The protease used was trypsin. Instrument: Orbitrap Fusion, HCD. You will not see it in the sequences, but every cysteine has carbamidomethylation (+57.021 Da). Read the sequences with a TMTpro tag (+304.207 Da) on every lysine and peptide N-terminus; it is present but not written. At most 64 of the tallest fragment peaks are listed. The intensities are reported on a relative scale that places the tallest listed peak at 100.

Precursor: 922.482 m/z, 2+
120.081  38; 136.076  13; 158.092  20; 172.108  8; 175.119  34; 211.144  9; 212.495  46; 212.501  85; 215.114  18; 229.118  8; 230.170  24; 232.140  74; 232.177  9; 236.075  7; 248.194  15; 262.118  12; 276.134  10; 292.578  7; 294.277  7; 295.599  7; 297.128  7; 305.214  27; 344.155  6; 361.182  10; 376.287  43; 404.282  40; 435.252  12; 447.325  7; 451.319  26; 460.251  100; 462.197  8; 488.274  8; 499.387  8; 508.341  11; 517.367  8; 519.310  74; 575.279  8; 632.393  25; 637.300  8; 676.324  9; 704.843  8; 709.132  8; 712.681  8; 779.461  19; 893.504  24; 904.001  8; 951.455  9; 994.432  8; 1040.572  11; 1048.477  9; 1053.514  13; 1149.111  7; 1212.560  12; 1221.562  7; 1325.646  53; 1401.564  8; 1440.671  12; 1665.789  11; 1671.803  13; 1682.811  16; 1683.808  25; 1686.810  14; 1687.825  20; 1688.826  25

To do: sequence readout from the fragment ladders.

Since the precursor at m/z 922.482 has charge 2+, its neutral mass is 1842.949 Da.

The y series goes from the C-terminus, and its starting value is water plus a proton (19.018):
y1 175.119: +156.101 = R
y2 232.140: +57.021 = G
y3 361.182: +129.042 = E
y4 460.251: +99.069 = V
y5 575.279: +115.028 = D
y6 676.324: +101.045 = T
y8 951.455: +275.131 = a gap that could be F + Q
y10 1212.560: +261.105 = a gap that could be F + N
y11 1325.646: +113.086 = L/I
y12 1440.671: +115.025 = D
From the last y ion up to MH+: 403.29 = V with the terminal +304.21

Starting from a proton (1.007), the b series reads from the N-terminus:
b1 404.282: +403.275 = V with the terminal +304.21
b2 519.310: +115.028 = D
b3 632.393: +113.083 = L/I
b4 779.461: +147.068 = F
b5 893.504: +114.043 = N
b6 1040.572: +147.068 = F

b 1040.572 plus y 676.324 differs from the neutral mass plus two protons by 128.07 = Q

The matching peptide is VDLFNFQTDVEGR; 1842.944 Da is its calculated mass. These steps cannot tell L from I.

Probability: 99%
Fragment matches: 120.08 [immonium F]; 158.09 [y1-NH3+]; 175.12 [y1+]; 215.11 [y2-NH3+]; 229.12 [internal DL]; 232.14 [y2+]; 262.12 [internal FN]; 276.13 [internal FQ]; 305.21 [whole tag]; 344.16 [y3-NH3+]; 361.18 [y3+]; 376.29 [a1+]; 404.28 [b1+]; 460.25 [y4+]; 519.31 [b2+]; 575.28 [y5+]; 632.39 [b3+]; 676.32 [y6+]; 779.46 [b4+]; 893.50 [b5+]; 951.46 [y8+]; 1040.57 [b6+]; 1048.48 [y9-NH3+]; 1212.56 [y10+]; 1325.65 [y11+]; 1440.67 [y12+]